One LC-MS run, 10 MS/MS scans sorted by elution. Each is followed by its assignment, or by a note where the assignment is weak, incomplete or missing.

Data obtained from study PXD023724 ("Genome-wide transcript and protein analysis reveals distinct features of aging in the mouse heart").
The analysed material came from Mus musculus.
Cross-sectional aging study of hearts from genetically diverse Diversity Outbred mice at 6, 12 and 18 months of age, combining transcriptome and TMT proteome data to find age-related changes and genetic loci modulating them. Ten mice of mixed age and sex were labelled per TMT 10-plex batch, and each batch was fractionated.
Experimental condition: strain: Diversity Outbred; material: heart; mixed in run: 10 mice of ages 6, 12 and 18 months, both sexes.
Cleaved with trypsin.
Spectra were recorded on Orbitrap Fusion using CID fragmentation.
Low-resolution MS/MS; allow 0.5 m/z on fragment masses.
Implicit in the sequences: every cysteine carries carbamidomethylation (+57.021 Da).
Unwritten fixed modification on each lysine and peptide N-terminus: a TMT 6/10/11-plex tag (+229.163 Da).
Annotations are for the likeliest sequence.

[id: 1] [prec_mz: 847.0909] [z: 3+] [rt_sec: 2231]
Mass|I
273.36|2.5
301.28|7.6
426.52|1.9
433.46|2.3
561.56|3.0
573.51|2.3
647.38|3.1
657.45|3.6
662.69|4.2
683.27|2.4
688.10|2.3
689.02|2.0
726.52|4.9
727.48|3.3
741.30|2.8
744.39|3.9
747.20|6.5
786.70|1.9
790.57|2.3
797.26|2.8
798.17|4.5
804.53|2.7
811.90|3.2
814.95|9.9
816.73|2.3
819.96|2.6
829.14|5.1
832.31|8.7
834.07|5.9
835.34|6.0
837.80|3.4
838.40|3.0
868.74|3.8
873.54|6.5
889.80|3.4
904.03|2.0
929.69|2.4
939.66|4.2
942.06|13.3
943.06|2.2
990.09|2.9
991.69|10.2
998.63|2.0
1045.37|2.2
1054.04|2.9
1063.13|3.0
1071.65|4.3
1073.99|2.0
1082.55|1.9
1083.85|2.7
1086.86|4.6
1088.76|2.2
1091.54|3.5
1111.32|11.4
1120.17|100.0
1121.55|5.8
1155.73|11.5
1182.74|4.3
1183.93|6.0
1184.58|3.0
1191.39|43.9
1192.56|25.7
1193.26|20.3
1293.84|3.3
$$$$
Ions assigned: nothing assigned
Putative IDs: unassigned

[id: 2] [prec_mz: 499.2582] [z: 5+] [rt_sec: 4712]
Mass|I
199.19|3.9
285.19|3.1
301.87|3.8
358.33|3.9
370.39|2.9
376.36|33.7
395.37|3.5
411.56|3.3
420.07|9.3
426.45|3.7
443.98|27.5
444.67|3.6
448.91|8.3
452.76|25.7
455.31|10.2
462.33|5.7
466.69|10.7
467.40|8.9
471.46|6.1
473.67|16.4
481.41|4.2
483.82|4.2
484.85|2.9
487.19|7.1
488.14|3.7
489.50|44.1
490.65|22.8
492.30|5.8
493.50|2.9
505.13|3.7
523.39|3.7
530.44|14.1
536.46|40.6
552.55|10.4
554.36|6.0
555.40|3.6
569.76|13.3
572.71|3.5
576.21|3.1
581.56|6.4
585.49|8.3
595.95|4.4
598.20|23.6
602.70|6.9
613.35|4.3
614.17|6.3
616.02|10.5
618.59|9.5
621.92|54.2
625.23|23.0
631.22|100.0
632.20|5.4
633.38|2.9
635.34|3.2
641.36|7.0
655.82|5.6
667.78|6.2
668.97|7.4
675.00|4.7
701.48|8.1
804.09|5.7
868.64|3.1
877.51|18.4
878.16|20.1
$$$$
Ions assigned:
y1 +K: 376.36
y2 +L: 489.50
y5(2+) +FHI: 443.98
y9(3+): 452.76
y12(3+) +AVE: 552.55
b4: 701.48
b5(2+) +H: 420.07
b6(2+) +A: 455.31
b8(2+) +VE: 569.76
b12(2+): 804.09
b13(2+) +F: 877.51
b14(3+) +H: 631.22
y3-17: 585.49
b9(2+) or y13(3+): 598.20
Putative IDs:
- QLTEHAVEGDCDFHILK, carrying a sodium ion in place of a proton (+21.982 Da) at an undetermined site 0.90

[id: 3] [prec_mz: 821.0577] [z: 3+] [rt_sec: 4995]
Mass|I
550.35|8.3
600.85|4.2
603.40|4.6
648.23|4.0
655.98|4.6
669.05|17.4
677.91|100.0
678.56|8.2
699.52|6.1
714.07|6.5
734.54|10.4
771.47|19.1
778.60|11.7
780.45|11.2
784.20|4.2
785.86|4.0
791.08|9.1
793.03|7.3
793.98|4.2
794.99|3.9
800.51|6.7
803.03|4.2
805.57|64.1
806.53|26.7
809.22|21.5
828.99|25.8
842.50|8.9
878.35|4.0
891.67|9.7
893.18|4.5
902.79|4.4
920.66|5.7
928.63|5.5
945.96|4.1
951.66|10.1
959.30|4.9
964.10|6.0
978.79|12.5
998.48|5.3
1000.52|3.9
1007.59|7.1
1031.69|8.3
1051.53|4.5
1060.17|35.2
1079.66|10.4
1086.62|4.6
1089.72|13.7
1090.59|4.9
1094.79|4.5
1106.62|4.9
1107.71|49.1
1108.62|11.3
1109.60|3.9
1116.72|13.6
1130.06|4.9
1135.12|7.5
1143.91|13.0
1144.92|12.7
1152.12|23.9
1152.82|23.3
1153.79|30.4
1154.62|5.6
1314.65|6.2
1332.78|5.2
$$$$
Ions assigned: nothing assigned
Putative IDs: no confident match

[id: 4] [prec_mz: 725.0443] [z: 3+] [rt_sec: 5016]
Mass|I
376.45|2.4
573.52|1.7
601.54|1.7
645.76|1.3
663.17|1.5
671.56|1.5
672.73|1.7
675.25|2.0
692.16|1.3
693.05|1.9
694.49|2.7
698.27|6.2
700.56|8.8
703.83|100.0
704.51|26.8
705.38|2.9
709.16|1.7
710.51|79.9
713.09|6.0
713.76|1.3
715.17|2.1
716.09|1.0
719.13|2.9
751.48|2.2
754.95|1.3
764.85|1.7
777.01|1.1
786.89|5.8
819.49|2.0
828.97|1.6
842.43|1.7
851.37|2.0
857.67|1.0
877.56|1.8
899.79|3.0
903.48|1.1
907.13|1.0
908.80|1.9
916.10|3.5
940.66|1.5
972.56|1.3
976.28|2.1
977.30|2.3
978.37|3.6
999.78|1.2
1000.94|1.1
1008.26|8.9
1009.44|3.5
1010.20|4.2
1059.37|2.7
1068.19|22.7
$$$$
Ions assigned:
y1 +K: 376.45
y10(2+): 694.49
y12(2+) +GG: 751.48
y13(2+) +A: 786.89
y14(2+) +E: 851.37
y15(2+) +E: 916.10
precursor-18(3+): 719.13
Putative IDs:
- LEEAGGATSVQIEM[Oxidation]NK with a sodium ion in place of a proton (+21.982 Da); the site is not settled 0.30

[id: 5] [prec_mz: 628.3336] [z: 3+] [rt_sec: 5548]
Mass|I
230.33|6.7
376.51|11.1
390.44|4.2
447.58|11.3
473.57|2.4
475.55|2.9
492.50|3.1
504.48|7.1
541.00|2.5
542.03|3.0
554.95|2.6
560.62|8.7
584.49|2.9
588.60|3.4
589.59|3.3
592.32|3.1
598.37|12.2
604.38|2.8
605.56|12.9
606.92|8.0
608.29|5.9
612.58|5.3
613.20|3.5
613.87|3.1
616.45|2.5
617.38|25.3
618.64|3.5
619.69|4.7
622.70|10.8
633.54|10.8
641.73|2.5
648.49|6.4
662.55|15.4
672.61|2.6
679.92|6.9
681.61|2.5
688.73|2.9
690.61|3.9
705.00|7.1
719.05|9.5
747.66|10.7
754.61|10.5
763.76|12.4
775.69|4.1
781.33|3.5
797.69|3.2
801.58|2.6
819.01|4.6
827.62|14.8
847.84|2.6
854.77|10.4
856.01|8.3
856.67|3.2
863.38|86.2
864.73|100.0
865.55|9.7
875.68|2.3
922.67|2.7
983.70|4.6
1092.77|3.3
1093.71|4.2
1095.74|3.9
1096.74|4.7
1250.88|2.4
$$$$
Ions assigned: nothing assigned
Putative IDs: no confident match

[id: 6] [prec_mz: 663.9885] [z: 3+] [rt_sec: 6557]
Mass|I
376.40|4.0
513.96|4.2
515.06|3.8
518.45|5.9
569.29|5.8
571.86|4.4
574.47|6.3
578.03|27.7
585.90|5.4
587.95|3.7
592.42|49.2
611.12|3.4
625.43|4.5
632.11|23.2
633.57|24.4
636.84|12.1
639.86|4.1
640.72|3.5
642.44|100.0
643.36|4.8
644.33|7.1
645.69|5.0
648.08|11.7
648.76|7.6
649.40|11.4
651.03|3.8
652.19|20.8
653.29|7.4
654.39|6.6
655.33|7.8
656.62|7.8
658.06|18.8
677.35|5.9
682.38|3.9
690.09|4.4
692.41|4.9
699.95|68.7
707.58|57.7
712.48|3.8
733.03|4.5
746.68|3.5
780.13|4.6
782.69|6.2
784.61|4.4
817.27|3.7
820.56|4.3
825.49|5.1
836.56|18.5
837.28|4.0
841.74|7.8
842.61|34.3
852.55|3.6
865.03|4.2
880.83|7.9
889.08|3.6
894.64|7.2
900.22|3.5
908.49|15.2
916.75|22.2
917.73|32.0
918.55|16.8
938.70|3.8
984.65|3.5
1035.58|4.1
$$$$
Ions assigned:
y7: 842.61
y9(2+) +AI: 513.96
y10(2+) +Q: 578.03
y11(2+) +E: 642.44
y15(2+): 852.55
b5: 707.58
b6 +E: 836.56
b8 +QA: 1035.58
b15(2+): 908.49
y7-17: 825.49
y11-18(2+): 633.57
y5 or b4: 592.42
y12(2+) or b11(2+): 699.95
precursor-18(3+): 658.06
Putative IDs:
- GFGTDEQAIIDCLGSR + a sodium ion in place of a proton (+21.982 Da) (site open) 0.40

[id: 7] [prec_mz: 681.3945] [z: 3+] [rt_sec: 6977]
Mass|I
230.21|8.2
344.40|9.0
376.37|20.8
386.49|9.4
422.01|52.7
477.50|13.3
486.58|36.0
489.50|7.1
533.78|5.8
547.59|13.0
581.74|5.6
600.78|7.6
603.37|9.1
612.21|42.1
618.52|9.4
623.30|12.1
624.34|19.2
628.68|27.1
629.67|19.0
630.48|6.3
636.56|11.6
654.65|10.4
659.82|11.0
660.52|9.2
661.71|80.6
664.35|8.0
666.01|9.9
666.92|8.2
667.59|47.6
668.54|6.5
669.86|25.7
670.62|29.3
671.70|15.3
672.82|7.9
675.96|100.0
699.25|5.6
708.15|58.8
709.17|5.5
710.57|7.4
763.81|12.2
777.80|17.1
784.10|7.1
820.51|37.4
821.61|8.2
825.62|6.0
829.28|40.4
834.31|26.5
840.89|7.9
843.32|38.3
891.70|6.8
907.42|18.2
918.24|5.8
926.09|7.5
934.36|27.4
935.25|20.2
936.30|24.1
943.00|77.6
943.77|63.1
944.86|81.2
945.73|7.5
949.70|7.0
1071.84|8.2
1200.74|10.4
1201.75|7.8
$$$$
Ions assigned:
y1 +K: 376.37
y2 +L: 489.50
y3 +F: 636.56
y5 +IA: 820.51
y6 +E: 949.70
y9(2+) +LNE[Cation:Na]: 664.35
y10(2+) +S: 708.15
y12(2+) +IE: 829.28
b1 +R: 386.49
b3 +IE: 628.68
b7(2+): 547.59
b8(2+) +E: 612.21
b11(2+) +IAF: 777.80
b12(2+) +L: 834.31
y3-18: 618.52
y10-18(2+): 699.25
y5+i: 821.61
Putative IDs:
- RIESLNEEIAFLK plus a sodium ion in place of a proton (+21.982 Da), site not determined 0.90

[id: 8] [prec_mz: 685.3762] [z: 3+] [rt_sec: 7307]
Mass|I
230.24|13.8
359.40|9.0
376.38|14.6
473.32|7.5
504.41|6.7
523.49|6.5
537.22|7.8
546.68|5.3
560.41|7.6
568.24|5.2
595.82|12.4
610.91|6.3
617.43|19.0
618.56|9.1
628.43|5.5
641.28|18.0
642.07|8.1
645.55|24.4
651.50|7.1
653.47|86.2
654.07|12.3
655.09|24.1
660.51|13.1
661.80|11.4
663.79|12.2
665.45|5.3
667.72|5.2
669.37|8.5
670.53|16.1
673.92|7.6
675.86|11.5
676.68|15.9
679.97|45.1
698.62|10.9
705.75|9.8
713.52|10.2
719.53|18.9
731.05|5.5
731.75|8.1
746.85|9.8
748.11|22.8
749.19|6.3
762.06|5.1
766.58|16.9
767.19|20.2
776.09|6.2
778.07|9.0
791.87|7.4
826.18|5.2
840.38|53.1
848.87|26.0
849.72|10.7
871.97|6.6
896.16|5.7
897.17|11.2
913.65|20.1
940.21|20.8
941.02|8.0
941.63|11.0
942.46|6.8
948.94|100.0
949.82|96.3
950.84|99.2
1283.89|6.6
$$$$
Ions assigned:
y1 +K: 376.38
y2 +Q: 504.41
y3 +L: 617.43
y10(2+): 698.62
y11(2+) +V: 748.11
y13(2+) +NS: 848.87
b2 +EN: 473.32
b3 +S: 560.41
b10(2+): 655.09
b11(2+) +E: 719.53
b12(2+) +L: 776.09
b13(2+) +Q: 840.38
b4-18: 641.28
b12-18(2+): 767.19
y3+i: 618.56
Putative IDs:
- ENSVLGSIQEELQK and a sodium ion in place of a proton (+21.982 Da), position not fixed by the fragments 0.90

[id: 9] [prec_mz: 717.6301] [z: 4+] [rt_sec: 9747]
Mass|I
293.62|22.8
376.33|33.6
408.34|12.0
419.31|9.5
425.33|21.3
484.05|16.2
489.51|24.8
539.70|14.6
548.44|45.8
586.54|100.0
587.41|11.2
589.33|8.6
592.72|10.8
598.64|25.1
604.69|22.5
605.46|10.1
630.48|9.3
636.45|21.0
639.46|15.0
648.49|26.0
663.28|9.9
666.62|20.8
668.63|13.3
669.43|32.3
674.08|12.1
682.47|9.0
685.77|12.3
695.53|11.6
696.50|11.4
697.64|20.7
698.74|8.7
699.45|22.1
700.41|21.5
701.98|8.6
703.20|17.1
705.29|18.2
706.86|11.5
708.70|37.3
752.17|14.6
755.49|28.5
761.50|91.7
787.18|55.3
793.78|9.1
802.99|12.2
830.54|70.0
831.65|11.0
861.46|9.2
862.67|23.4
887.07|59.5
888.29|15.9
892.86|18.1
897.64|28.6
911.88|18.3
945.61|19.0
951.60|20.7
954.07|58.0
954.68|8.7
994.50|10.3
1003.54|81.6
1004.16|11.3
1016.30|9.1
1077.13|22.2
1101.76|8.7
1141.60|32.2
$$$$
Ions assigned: nothing assigned
Putative IDs: not identified

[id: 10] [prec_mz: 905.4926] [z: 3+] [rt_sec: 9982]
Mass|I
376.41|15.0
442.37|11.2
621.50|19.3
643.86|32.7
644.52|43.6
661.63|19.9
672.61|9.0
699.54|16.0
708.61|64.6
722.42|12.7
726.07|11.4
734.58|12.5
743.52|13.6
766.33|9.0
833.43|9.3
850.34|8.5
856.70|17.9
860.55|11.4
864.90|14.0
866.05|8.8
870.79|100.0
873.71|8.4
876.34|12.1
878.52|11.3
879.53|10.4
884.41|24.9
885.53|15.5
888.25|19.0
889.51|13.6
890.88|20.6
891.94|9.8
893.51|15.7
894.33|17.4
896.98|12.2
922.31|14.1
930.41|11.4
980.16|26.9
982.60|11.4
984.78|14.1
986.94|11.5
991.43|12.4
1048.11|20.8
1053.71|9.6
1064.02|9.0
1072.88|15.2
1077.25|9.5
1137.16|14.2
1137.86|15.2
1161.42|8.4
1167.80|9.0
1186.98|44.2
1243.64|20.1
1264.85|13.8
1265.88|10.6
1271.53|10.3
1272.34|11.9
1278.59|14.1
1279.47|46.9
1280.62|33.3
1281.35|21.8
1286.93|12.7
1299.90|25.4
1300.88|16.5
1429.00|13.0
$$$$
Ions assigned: nothing assigned
Putative IDs: none found